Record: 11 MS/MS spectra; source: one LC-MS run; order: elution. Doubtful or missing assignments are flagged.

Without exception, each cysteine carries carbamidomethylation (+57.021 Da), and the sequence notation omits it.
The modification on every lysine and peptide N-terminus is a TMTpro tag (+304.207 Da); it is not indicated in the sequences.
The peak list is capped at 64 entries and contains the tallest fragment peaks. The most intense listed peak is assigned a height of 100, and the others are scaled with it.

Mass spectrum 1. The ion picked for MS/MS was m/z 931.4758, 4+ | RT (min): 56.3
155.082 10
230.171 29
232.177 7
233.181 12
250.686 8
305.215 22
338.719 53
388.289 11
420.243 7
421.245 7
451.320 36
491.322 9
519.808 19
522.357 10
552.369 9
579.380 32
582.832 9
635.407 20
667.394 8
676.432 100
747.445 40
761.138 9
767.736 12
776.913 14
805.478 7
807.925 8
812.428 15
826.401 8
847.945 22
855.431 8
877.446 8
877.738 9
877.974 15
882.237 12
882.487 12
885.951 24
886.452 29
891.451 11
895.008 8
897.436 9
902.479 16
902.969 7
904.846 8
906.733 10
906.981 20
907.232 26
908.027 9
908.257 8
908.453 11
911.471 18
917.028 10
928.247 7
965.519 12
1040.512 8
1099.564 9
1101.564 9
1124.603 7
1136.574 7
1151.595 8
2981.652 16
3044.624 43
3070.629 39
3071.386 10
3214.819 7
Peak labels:
451.32: y1
635.41: y3
747.45: y8 2+
965.52: y12 2+
519.81: b4 2+
582.83: b6-H3PO4 2+
776.91: b10-H3PO4 2+
812.43: b11-H3PO4 2+
847.95: b12-H3PO4 2+
906.73: precursor-H3PO4 4+
305.22: whole tag
906.98: precursor-H3PO4 4+ 13C
907.23: precursor-H3PO4 4+ 13C2
First choice: KEGDGS(ph)ATTDAAPATS(ph)PKAEEPSK picked at isotope +1
Chance of being right: 75%
Other candidates: KEGDGS(ph)ATTDAAPAT(ph)SPKAEEPSK picked at isotope +1 (10%)
Localization is not certain.
Protein match: Neuromodulin (Gap43, P06837) | Measured neutral mass: 3721.874 Da (M+1 peak)

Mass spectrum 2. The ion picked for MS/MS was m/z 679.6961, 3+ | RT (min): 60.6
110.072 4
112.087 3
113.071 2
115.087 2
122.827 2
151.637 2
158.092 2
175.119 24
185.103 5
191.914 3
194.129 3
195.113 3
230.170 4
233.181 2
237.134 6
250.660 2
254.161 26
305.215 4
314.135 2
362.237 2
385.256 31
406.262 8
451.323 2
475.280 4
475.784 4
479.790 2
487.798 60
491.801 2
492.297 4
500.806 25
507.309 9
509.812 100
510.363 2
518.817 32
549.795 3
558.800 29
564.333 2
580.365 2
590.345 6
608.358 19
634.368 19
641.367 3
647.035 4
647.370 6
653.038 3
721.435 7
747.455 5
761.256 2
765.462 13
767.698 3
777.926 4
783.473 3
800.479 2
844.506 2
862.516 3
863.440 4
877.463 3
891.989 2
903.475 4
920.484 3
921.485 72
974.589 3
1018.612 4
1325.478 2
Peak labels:
175.12: y1
385.26: y3
863.44: y7
558.80: y9 2+
406.26: b1
507.31: b2
608.36: b3
921.49: b6
158.09: y1-NH3
765.46: y7-H3PO4
1018.61: y9-H3PO4
509.81: y9-H3PO4 2+
549.80: y9-H2O 2+
590.35: b3-H2O
903.48: b6-H2O
777.93: b12-H3PO4 2+
580.37: a3
647.04: precursor-H3PO4 3+
254.16: internal-PR
314.14: internal-PTD
112.09: imm(R-NH3)
305.22: whole tag
647.37: precursor-H3PO4 3+ 13C
First choice: TTTPTDPRPLTS(ph)PLR
Chance of being right: 95%
Other candidates: TTTPTDPRPLT(ph)SPLR (5%)
Localization is not certain.
Protein match: Protein PRRC2A (Prrc2a, Q7TSC1) | Measured neutral mass: 2036.066 Da | Specificity: one end was not made by the enzyme | Residues the ladder does not order: P4-D6, P7-R8, P9-S12, P13-L14

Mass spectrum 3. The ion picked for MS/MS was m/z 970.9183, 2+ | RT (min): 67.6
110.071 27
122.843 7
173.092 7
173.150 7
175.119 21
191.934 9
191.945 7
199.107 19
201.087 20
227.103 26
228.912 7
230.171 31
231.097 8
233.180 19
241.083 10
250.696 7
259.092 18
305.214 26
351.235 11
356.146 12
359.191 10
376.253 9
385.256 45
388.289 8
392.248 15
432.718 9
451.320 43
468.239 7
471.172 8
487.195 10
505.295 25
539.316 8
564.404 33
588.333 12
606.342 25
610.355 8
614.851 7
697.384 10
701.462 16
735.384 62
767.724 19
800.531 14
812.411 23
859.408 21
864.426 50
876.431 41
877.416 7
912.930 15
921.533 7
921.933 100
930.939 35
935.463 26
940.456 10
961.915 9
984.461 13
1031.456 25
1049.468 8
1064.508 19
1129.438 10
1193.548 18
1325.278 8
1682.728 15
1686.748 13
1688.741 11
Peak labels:
175.12: y1
385.26: y3
1129.44: y10
392.25: b1
539.32: b2
610.36: b3
697.38: b4
812.41: b5
984.46: b7
859.41: y8-H3PO4
1031.46: y10-H3PO4
921.93: precursor-H3PO4 2+
961.92: precursor-H2O 2+
305.21: whole tag
First choice: SFASDGDSGTCS(ph)PLR
Chance of being right: 70%
Other candidates: SFASDGDS(ph)GTCSPLR (20%); SFASDGDSGT(ph)CSPLR (5%)
Localization is not certain.
Protein match: Alpha-adducin (Add1, Q9QYC0) | Measured neutral mass: 1939.822 Da

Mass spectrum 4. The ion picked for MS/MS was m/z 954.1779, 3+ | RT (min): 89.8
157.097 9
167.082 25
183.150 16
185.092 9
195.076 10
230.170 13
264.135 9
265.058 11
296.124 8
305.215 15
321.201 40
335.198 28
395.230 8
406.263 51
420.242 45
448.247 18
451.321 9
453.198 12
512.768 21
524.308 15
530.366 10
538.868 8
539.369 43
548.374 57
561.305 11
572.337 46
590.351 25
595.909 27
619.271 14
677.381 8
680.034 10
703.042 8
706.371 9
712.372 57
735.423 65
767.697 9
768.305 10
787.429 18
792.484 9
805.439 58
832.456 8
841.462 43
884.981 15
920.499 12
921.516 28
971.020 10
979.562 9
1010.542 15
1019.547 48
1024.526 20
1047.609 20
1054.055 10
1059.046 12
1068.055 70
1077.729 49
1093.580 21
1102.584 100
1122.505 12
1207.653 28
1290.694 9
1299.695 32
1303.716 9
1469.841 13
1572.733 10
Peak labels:
451.32: y1
548.37: y2
1077.73: y4
539.37: y4 2+
595.91: y5 2+
420.24: b1
590.35: b3
530.37: y2-H2O
979.56: y12-H2O 2+
572.34: b3-H2O
787.43: b5-H3PO4
1572.73: b12-H3PO4
921.52: precursor-H3PO4 3+
305.22: whole tag
First choice: N(deam)GLS(ph)QPSEEEVDIPKPK
Chance of being right: 65%
Measured neutral mass: 2859.512 Da

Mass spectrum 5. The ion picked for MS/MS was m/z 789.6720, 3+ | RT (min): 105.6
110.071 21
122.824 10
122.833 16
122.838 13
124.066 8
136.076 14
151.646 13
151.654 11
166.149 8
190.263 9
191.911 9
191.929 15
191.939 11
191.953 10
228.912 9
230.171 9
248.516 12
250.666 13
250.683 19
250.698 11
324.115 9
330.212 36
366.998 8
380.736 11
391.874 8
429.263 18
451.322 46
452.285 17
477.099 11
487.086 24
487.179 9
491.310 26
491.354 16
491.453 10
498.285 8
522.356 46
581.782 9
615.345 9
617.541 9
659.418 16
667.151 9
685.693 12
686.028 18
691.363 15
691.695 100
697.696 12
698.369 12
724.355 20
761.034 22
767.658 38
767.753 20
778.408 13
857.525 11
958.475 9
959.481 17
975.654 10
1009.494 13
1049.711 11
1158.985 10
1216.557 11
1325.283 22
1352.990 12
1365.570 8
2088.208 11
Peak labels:
451.32: y1
522.36: y2
659.42: y3
330.21: y3 2+
380.74: y4 2+
857.53: y5
429.26: y5 2+
452.29: b1
615.35: b2
778.41: b3
1009.49: b6
110.07: imm(H)
136.08: imm(Y)
First choice: FYYSSGS(ph)S(ph)S(ph)PTHAK
Chance of being right: 40%
Other candidates: FYYS(ph)S(ph)GSSS(ph)PTHAK (10%); FYYSS(ph)GSS(ph)S(ph)PTHAK (10%); FYYS(ph)SGSS(ph)S(ph)PTHAK (5%)
Localization is not certain.
Measured neutral mass: 2365.994 Da

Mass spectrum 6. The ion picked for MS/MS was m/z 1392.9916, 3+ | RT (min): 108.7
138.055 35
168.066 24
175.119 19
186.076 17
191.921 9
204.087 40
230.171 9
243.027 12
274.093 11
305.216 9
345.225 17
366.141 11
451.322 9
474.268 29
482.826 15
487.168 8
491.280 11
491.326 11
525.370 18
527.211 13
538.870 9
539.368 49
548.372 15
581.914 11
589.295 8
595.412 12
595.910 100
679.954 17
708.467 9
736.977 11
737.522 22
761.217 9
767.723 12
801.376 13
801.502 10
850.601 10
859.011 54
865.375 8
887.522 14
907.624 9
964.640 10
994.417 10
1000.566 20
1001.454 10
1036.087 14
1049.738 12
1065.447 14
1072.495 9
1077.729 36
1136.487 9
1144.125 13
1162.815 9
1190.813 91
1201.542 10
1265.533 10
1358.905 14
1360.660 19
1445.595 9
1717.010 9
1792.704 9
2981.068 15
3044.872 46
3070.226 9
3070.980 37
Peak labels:
175.12: y1
345.23: y3
474.27: y4
589.30: y5
865.38: y7
994.42: y8
1065.45: y9
1136.49: y10
1265.53: y11
737.52: b1
850.60: b2
907.62: b3
964.64: b4
482.83: b4 2+
1077.73: b5
539.37: b5 2+
1190.81: b6
595.91: b6 2+
1358.91: b8
679.95: b8 2+
708.47: b9 2+
736.98: b10 2+
801.50: b11 2+
1717.01: b12
859.01: b12 2+
887.52: b13 2+
1000.57: b15 2+
1036.09: b16 2+
801.38: y7-CH4SO
1001.45: y9-CH4SO
1072.50: y10-CH4SO
1201.54: y11-CH4SO
1049.74: a5
1162.82: a6
527.21: internal-PAGGEN(deam)
305.22: whole tag
First choice: KLGGLLPAGGEN(deam)GPEAT(ph)DVSDEDEAAEM(ox)EDEAVR
Chance of being right: 90%
Protein match: 1-phosphatidylinositol 4,5-bisphosphate phosphodiesterase delta-1 (Plcd1, Q8R3B1) | Measured neutral mass: 4175.953 Da | Residues the ladder does not order: P7-A8, P14-E15, T17-D23, M28-E29, A32-V33

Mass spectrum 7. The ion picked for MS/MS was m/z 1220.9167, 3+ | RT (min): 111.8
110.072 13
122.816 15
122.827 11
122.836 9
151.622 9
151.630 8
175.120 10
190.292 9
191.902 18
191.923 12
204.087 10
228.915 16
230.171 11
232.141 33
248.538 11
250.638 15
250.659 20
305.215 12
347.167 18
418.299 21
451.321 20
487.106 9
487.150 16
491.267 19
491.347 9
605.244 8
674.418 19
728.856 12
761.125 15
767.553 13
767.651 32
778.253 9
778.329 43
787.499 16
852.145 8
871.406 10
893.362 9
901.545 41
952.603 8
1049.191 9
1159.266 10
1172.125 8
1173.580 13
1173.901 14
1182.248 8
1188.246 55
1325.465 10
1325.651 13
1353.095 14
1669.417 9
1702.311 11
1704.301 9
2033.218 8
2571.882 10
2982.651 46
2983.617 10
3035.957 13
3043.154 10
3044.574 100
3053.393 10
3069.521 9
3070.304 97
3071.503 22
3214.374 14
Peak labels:
175.12: y1
232.14: y2
347.17: y3
778.33: y8
893.36: y9
728.86: y11 2+
418.30: b1
674.42: b5
787.50: b6
901.55: b7
871.41: y14-H3PO4 2+
305.22: whole tag
First choice: LGAGALNPGSYASLEDTS(ph)DKMDGTASDDGR picked at isotope +1
Chance of being right: 45%
Other candidates: LGAGALNPGSYASLEDT(ph)SDKMDGTASDDGR picked at isotope +1 (25%); LGAGALNPGS(ph)YASLEDTSDKMDGTASDDGR picked at isotope +1 (15%)
Localization is not certain.
Protein match: CLIP-associating protein 2 (Clasp2, Q8BRT1) | Measured neutral mass: 3659.728 Da (M+1 peak)

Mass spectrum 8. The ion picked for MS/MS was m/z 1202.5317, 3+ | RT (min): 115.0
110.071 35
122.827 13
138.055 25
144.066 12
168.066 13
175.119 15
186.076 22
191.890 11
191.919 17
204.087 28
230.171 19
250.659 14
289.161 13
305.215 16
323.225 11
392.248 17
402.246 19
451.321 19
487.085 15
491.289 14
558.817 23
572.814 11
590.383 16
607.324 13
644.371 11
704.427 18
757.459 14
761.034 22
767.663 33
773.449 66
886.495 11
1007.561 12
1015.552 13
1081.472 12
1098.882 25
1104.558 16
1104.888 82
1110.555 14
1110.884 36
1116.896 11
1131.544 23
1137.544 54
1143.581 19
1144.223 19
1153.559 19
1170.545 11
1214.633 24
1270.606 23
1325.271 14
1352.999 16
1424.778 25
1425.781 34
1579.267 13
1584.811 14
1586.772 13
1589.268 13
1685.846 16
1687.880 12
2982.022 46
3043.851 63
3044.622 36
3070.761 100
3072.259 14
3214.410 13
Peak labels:
175.12: y1
289.16: y2
402.25: y3
644.37: y5
757.46: y6
886.50: y7
1015.55: y8
1143.58: y9
1214.63: y10
1424.78: y12
1584.81: y13
1685.85: y14
392.25: b1
590.38: b3
704.43: b4
773.45: b5-H3PO4
1007.56: b7-H3PO4
572.81: b8-H3PO4 2+
110.07: imm(H)
305.22: whole tag
1425.78: y12 13C
First choice: SVVNS(ph)PHHS(ph)TQS(ph)DTCPLAQEEILEINR
Chance of being right: 40%
Other candidates: SVVNS(ph)PHHS(ph)T(ph)QSDTCPLAQEEILEINR (30%); SVVNS(ph)PHHST(ph)QS(ph)DTCPLAQEEILEINR (15%)
Localization is not certain.
Protein match: Voltage-gated potassium channel KCNC1 (Kcnc1, P15388) | Measured neutral mass: 3604.573 Da

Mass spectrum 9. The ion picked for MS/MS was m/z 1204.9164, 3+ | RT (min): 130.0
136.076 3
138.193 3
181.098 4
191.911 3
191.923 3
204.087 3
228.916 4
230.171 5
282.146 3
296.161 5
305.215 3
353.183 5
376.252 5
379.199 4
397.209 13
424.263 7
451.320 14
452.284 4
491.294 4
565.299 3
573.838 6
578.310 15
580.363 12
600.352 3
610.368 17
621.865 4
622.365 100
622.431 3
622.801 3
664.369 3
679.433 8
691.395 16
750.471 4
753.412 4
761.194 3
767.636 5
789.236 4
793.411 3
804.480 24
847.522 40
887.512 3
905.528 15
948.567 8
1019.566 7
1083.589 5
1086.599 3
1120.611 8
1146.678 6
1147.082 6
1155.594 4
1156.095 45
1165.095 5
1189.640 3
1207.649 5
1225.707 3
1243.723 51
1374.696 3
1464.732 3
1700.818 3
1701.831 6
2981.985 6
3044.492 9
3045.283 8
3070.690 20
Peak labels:
451.32: y1
580.36: y2
679.43: y3
750.47: y4
847.52: y5
424.26: y5 2+
948.57: y6
1146.68: y8
573.84: y8 2+
1243.72: y9
622.37: y9 2+
376.25: b1
578.31: b3
691.40: b4
804.48: b5
905.53: b6
1019.57: b7
1120.61: b8
1207.65: b9
1225.71: y9-H2O
887.51: b6-H2O
1189.64: b9-H2O
1464.73: b12-H3PO4
296.16: internal-PPT
397.21: internal-PPTT
565.30: internal-PPTTPA
136.08: imm(Y)
305.22: whole tag
First choice: ASDILTNTSGS(ph)MDEGDDYLPPTTPAVEK
Chance of being right: 75%
Other candidates: ASDILTNTSGSMDEGDDY(ph)LPPTTPAVEK (20%)
Localization is not certain.
Protein match: Microtubule-associated protein 2 (Map2, P20357) | Measured neutral mass: 3611.727 Da

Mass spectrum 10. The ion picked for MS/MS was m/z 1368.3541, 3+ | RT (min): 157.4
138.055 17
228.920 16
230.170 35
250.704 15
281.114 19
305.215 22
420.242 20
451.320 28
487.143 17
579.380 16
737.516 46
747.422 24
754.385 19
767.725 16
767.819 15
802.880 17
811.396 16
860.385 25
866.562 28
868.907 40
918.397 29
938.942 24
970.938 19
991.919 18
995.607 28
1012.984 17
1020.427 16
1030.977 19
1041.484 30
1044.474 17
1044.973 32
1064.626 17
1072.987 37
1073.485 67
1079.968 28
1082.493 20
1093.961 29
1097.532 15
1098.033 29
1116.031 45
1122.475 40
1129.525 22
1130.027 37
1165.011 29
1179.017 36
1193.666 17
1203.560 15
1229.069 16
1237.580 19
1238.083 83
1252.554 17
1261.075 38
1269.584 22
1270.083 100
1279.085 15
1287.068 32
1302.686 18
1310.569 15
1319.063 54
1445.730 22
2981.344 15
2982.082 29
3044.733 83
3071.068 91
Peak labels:
451.32: y1
579.38: y2
1445.73: y9
420.24: b1
747.42: b4
305.22: whole tag
First choice: DVLDIEQFS(ph)T(ph)VKGVDLEPTDQDFYQK picked at isotope +1
Chance of being right: 30%
Other candidates: DVLDIEQFS(ph)TVKGVDLEPTDQDFY(ph)QK picked at isotope +1 (10%)
Localization is not certain.
Measured neutral mass: 4102.040 Da (M+1 peak)

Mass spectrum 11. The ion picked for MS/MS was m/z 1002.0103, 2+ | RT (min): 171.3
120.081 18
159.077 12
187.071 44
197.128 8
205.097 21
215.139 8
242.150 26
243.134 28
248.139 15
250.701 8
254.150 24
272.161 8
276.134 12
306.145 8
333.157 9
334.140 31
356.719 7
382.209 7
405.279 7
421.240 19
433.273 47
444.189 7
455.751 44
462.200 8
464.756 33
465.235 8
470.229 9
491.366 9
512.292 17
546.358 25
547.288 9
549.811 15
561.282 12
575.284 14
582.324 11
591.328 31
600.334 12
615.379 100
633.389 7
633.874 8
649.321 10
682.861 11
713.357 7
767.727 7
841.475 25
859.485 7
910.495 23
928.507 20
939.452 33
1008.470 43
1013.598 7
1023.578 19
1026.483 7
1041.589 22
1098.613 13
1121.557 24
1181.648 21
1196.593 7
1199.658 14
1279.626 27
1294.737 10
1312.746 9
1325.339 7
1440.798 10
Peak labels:
465.24: y4
433.27: b1
546.36: b2
713.36: b3
939.45: b5
1026.48: b6
1196.59: b8
243.13: y2-H2O
575.28: y5-H2O
615.38: b3-H3PO4
841.48: b5-H3PO4
928.51: b6-H3PO4
1008.47: b6-H2O
1041.59: b7-H3PO4
1121.56: b7-H2O
1098.61: b8-H3PO4
1199.66: b9-H3PO4
1279.63: b9-H2O
1312.75: b10-H3PO4
1440.80: b11-H3PO4
405.28: a1
159.08: internal-GT
187.07: internal-GE
197.13: internal-TL-H2O
205.10: internal-FG
215.14: internal-TL
242.15: internal-LQ
248.14: internal-QF-CO
254.15: internal-LGT-H2O
272.16: internal-LGT
276.13: internal-QF
333.16: internal-QFG
334.14: internal-FGE
462.20: internal-QFGE
120.08: imm(F)
First choice: QLS(ph)PESLGTLQFGEL
Chance of being right: 99%
Protein match: Microtubule-associated protein 1A (Map1a, Q9QYR6) | Measured neutral mass: 2002.006 Da | Specificity: one end was not made by the enzyme | Residues the ladder does not order: P4-E5, L7-G8, T9-Q11, F12-L15

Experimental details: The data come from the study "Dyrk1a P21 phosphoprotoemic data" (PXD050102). Species: Mus musculus. The study characterises knock-in mice carrying a human autism-linked Dyrk1a frameshift mutation (I48K) and tests whether early chronic lithium treatment rescues their phenotypes. Whole-brain phospho-proteomes were compared between wild-type and mutant mice, vehicle- or lithium-treated, at postnatal day 21. Only two fraction runs are deposited, so each run likely holds several conditions. Whole brains snap-frozen, trypsin-digested, fractionated by solid-phase extraction; phosphopeptides enriched by site-specific antibody immunoaffinity (protein A beads); LC-MS/MS on Orbitrap Fusion. Experimental condition: material: whole brain; time: postnatal day 21; extract: phosphopeptide immunoaffinity enrichment. The peptides result from digestion with trypsin. These are HCD spectra acquired on Orbitrap Fusion.